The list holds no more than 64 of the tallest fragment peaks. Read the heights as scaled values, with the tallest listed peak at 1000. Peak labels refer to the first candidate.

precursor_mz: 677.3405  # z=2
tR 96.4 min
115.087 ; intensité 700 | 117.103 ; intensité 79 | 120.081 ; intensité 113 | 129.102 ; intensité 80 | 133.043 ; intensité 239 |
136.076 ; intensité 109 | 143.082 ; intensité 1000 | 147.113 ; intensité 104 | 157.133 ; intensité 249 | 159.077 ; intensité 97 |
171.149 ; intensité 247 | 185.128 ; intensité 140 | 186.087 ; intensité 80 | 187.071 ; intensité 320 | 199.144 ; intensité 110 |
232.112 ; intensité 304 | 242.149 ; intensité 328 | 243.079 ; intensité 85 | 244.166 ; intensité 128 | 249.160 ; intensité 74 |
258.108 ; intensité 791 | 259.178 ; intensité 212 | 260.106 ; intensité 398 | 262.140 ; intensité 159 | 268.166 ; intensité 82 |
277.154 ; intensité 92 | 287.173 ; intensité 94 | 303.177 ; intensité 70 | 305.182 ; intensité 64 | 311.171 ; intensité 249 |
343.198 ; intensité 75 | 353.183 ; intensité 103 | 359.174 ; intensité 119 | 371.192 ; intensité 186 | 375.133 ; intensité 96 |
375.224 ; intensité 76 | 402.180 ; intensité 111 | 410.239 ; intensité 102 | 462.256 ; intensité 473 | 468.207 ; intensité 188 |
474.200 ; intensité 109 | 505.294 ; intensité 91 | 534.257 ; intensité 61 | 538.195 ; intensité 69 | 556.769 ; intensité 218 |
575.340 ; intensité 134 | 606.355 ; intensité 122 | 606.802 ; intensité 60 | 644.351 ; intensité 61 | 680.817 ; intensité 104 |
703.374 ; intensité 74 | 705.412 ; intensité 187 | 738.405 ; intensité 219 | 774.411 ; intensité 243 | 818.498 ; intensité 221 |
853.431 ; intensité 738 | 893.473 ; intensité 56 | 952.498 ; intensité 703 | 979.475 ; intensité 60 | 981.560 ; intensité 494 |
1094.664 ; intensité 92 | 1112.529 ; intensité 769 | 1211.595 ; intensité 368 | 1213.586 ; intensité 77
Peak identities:
115.087  a1
129.102  y1-18
133.043  imm. C(cam)
136.076  imm. Y
143.082  b1
147.113  y1
232.112  VC[+57.0215]-28 internal
242.149  b2
249.160  YI-28 internal
260.106  VC[+57.0215] internal
262.140  y2
277.154  YI internal
359.174  VC[+57.0215]V internal
375.133  C[+57.0215]VD internal
375.224  y3
402.180  b3
462.256  y4
474.200  VC[+57.0215]VD internal
538.195  C[+57.0215]VDY internal
556.769  y9^2
575.340  y5
738.405  y6
853.431  y7
952.498  y8
1112.529  y9
1211.595  y10
Top hit: [+43.0058]-VVC[+57.0215]VDYISLDK, 0.99
Formula: C59H96N14O20S; Intensity explained: 57%; Backbone bonds with an ion: 10 of 10; Organism: Homo sapiens; Residues the ladder does not order: none

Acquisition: Derived from Homo sapiens. Recorded for this sample: strain: U2OS; treatment: hydroxyurea; time: 2 h; extract: His10-SUMO-2 conjugate purification (denaturing). The proteins had been digested by trypsin. Fragmented by HCD.